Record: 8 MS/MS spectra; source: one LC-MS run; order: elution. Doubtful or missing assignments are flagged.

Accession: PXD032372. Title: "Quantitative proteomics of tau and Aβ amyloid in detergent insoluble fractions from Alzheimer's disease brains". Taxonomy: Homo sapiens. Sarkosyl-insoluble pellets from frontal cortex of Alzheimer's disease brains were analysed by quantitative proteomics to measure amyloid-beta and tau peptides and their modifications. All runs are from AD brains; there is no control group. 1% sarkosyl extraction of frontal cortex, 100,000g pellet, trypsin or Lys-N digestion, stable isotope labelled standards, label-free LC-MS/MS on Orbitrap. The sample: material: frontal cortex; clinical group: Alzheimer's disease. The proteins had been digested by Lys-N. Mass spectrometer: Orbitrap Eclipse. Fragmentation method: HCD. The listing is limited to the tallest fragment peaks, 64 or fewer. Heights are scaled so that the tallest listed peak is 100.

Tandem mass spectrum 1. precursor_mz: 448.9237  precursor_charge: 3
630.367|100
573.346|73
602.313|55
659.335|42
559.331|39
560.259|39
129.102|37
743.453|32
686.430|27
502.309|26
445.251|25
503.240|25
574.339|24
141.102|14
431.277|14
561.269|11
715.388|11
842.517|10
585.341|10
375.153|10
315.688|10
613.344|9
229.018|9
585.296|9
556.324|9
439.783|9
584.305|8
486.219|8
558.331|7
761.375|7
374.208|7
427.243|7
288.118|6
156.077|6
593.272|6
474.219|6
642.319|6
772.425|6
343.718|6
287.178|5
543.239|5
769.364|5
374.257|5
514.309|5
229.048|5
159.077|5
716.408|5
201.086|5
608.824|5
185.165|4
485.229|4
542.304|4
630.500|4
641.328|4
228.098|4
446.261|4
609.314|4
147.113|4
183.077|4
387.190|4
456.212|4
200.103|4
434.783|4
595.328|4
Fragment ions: 431.277 is y3, 559.331 is y4, 630.367 is y5, 315.688 is y5^2+, 743.453 is y6, 842.517 is y7, 608.824 is y11^2+, 374.208 is b4, 503.240 is b5, 602.313 is b6, 715.388 is b7, 542.304 is y4-17, 613.344 is y5-17, 556.324 is y10-18^2+, 485.229 is b5-18, 486.219 is b5-17, 584.305 is b6-18, 585.296 is b6-17, 159.077 is internal SA, 183.077 is internal AE-18, 200.103 is internal AQ, 201.086 is internal AE, 288.118 is internal SAE, 375.153 is internal SSAE, 387.190 is internal SAEV, 427.243 is internal AQAR
Ranking:
#1 KSSAEVIAQARK(cam) (moderate, 65%)
Measured neutral mass: 1343.749 Da

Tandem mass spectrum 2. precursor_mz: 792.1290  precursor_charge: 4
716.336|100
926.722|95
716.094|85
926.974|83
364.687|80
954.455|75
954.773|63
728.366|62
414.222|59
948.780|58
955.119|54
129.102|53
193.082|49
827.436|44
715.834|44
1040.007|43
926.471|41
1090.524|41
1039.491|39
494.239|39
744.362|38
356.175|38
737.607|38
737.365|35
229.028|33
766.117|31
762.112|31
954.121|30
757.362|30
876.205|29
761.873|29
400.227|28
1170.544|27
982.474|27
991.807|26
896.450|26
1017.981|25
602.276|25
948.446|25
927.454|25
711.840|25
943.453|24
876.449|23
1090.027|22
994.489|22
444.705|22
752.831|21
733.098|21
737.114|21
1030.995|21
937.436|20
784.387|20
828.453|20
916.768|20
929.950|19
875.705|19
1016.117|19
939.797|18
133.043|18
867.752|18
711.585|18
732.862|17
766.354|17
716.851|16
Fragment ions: 193.082 is y2, 1039.491 is y18^2+, 1090.027 is y19^2+, 400.227 is b3, 728.366 is b6, 364.687 is b6^2+, 827.436 is b7, 414.222 is b7^2+, 494.239 is b8^2+, 602.276 is b10^2+, 784.387 is b20^3+, 954.121 is b24^3+, 991.807 is b25^3+, 1030.995 is y18-17^2+, 356.175 is b6-17^2+, 133.043 is C(cam) immonium, 954.455 is b24^3+ iso1, 1090.524 is y19^2+ iso1
Ranking:
#1 KDRVNDVC(cam)TN(deam)GQDLIKKNNHHEENISS (low, 50%)
#2 KDRVNDVC(cam)TNGQDLIKKNNHHEEN(deam)ISS (very low, 10%)
#3 KDRVNDVC(cam)TNGQDLIKKNN(deam)HHEENISS (very low, 10%)
#4 KDRVNDVC(cam)TNGQDLIKKN(deam)NHHEENISS (very low, 10%)
Too few site-determining ions to place the modification firmly.
Measured neutral mass: 3164.487 Da

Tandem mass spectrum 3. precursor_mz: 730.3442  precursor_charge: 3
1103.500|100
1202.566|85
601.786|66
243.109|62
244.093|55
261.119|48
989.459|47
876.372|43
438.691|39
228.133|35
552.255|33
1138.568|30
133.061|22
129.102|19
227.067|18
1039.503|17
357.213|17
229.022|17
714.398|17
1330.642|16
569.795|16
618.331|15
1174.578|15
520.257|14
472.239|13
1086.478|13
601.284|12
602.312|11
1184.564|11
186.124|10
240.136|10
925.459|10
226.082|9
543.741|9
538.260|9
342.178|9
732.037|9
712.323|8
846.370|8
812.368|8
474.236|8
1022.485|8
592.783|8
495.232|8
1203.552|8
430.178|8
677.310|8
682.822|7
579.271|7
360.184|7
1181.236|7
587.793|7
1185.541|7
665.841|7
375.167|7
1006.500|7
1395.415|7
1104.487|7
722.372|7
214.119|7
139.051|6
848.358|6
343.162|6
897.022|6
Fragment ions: 357.213 is b3, 472.239 is b4, 601.284 is b5, 876.372 is b7, 438.691 is b7^2+, 989.459 is b8, 495.232 is b8^2+, 1103.500 is b9, 552.255 is b9^2+, 1202.566 is b10, 601.786 is b10^2+, 1330.642 is b11, 240.136 is b2-18, 712.323 is b6-17, 430.178 is b7-17^2+, 925.459 is b8-64, 1039.503 is b9-64, 1086.478 is b9-17, 543.741 is b9-17^2+, 1138.568 is b10-64, 1184.564 is b10-18, 1185.541 is b10-17, 592.783 is b10-18^2+, 1174.578 is a10, 186.124 is internal NV-28, 214.119 is internal NV, 228.133 is internal LN, 243.109 is internal QN, 342.178 is internal NVQ, 375.167 is internal M(ox)LN, 474.236 is internal M(ox)LNV
Ranking:
#1 KEVDEQM(ox)LNVQNKNSSYF (high, 90%)
Measured neutral mass: 2188.011 Da | Order not fixed by the main ion series: K1-V3, Q6-M7, N12-F18

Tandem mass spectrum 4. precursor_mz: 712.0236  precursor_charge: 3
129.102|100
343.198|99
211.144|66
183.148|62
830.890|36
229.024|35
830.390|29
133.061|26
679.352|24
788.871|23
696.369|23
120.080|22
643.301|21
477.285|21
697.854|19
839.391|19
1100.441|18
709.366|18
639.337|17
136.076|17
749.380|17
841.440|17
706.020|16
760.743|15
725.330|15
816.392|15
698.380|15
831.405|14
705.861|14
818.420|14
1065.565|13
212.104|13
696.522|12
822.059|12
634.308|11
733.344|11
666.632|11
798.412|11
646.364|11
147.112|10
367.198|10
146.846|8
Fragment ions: 133.061 is y1, 343.198 is y3, 477.285 is b4, 643.301 is b12^2+, 788.871 is b14^2+, 839.391 is b15^2+, 634.308 is b12-18^2+, 830.390 is b15-18^2+, 830.890 is b15-17^2+, 706.020 is parent-17^3+, 136.076 is Y immonium
Ranking:
#1 KGYKPPDEGPSEYQTIPLN with an M+1 precursor (high, 90%)
Organism: Homo sapiens | Measured neutral mass: 2133.049 Da (M+1 peak) | Order not fixed by the main ion series: K1-K4, P5-E12, Y13-Q14, P17-L18

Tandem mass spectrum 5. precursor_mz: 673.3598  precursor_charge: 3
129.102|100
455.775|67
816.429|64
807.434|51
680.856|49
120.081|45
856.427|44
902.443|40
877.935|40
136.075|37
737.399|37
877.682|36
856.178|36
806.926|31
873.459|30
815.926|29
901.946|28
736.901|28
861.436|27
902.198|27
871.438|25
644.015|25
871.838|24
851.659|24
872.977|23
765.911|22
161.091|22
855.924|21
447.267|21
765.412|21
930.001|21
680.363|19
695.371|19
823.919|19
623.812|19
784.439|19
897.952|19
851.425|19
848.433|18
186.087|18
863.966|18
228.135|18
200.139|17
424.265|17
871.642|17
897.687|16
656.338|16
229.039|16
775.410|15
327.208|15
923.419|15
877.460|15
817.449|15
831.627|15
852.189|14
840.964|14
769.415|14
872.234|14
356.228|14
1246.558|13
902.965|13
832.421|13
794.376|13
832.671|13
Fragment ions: 161.091 is y2, 623.812 is b11^2+, 680.363 is b12^2+, 736.901 is b13^2+, 765.412 is b14^2+, 815.926 is b15^2+, 806.926 is b15-18^2+, 807.434 is b15-17^2+, 863.966 is b16-17^2+, 737.399 is b13^2+ iso1, 765.911 is b14^2+ iso1
Ranking:
#1 KM(ox)N(deam)GRKQSLGELIGTLNAA (moderate, 75%)
#2 KM(ox)NGRKQ(deam)SLGELIGTLNAA (very low, 5%)
Too few site-determining ions to place the modification firmly.
Measured neutral mass: 2017.058 Da

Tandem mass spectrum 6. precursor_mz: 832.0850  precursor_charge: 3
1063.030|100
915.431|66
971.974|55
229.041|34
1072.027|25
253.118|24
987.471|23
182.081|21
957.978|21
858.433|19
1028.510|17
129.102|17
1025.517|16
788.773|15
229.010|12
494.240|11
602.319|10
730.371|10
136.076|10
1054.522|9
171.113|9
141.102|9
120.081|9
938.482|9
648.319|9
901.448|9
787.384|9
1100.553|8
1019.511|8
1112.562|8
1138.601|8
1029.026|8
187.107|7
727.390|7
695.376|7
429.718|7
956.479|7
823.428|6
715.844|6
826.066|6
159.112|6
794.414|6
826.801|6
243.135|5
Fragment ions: 182.081 is y1, 253.118 is y2, 602.319 is b5, 730.371 is b6, 787.384 is b7, 858.433 is b8, 429.718 is b8^2+, 987.471 is b9, 494.240 is b9^2+, 1100.553 is b10, 715.844 is b13^2+, 915.431 is b16^2+, 971.974 is b17^2+, 1028.510 is b18^2+, 1072.027 is b19^2+, 1019.511 is b18-18^2+, 1063.030 is b19-18^2+, 1112.562 is b20-18^2+, 159.112 is internal SV-28, 171.113 is internal VA, 187.107 is internal SV, 243.135 is internal EL, 136.076 is Y immonium
Ranking:
#1 KSVTE(cam)QGAELSNEERNLLSVAY (low, 60%)
#2 K(cam)SVTEQGAELSNEERNLLSVAY (very low, 5%)
Too few site-determining ions to place the modification firmly.
Measured neutral mass: 2493.233 Da

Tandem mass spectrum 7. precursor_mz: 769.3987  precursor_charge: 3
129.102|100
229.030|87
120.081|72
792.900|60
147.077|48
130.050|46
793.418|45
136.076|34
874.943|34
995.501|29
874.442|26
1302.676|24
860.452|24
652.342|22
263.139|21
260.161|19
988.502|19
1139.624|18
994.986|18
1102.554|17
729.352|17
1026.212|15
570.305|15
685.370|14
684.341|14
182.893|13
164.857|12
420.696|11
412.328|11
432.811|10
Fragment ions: 147.077 is y1, 260.161 is y2, 685.370 is b6, 1139.624 is b11, 570.305 is b11^2+, 1302.676 is b12, 792.900 is b15^2+, 874.442 is b16^2+, 988.502 is b18^2+, 130.050 is y1-17, 136.076 is Y immonium, 874.943 is b16^2+ iso1
Ranking:
#1 KGRLDN(deam)GQVGLYPANYVEAIQ (high, 85%)
Organism: Homo sapiens | Measured neutral mass: 2305.174 Da | Order not fixed by the main ion series: K1-N6, G7-L11, P13-N15, V17-E18

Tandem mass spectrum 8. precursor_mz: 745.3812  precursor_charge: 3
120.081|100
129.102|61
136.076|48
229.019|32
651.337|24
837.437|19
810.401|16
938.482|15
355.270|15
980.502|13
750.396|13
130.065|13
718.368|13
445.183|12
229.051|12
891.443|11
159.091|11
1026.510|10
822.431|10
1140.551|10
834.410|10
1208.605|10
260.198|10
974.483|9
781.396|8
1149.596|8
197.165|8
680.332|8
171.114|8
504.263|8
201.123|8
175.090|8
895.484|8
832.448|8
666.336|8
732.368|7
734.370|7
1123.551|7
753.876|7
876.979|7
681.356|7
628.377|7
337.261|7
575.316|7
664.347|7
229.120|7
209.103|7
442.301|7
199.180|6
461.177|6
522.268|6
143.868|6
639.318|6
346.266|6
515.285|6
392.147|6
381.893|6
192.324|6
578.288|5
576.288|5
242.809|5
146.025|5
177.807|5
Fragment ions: 260.198 is y2, 504.263 is y4, 651.337 is y5, 750.396 is y6, 837.437 is y7, 938.482 is y8, 1140.551 is y10, 681.356 is b5, 810.401 is b6, 980.502 is b8, 1208.605 is b10, 129.102 is y1-18, 664.347 is b5-17, 639.318 is b11-18^2+, 171.114 is internal LG, 201.123 is internal LD-28, 229.120 is internal LD, 392.147 is internal FED, 120.081 is F immonium, 136.076 is Y immonium
Ranking:
#1 KFLYEELGLDSTSVFEDLK with an M+1 precursor (very high, 99%)
Organism: Homo sapiens | Measured neutral mass: 2233.122 Da (M+1 peak) | Order not fixed by the main ion series: K1-E5, L7-G8, E16-D17, L18-K19